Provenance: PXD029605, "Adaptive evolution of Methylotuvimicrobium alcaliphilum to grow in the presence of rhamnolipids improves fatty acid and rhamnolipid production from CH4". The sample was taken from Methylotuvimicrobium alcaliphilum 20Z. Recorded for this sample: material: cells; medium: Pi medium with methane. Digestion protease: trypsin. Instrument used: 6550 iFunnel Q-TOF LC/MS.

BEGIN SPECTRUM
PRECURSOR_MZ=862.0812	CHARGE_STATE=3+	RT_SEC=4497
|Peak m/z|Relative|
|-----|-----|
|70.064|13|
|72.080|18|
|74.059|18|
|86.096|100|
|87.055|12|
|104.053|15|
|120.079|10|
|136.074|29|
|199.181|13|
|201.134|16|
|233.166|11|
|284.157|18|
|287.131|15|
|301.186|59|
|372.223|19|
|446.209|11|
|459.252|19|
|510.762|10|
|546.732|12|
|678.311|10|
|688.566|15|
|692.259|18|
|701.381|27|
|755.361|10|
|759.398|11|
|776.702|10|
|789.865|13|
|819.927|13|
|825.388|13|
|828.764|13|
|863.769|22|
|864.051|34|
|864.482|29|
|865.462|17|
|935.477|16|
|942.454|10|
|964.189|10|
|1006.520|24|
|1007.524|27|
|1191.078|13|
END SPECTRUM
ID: ANTYDLSDQTIENIAAYIESAPGK (90%)
Molecular formula: C112H174N28O42
Theoretical neutral mass: 2583.2340 Da
Precursor mass error: -4.7 ppm
Backbone bonds with an ion: 9 of 23
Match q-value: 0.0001
Protein: Cytochrome c family protein (MEALZ_1822, G4T1S6)
Protein's organism: Methylotuvimicrobium alcaliphilum
Measured neutral mass: 2583.222 Da
Explained peaks: 70.064: imm P | 74.059: y1++ | 86.096: imm L/I | 87.055: imm N | 136.074: imm Y | 284.157: y3-NH3+ | 287.131: b3+ | 301.186: y3+ | 372.223: y4+ | 459.252: y5+ | 678.311: b6+ | 701.381: y7+ | 935.477: y9+ | 1006.520: y10+ | 1007.524: y10+ 13C | 1191.078: y22-H2O++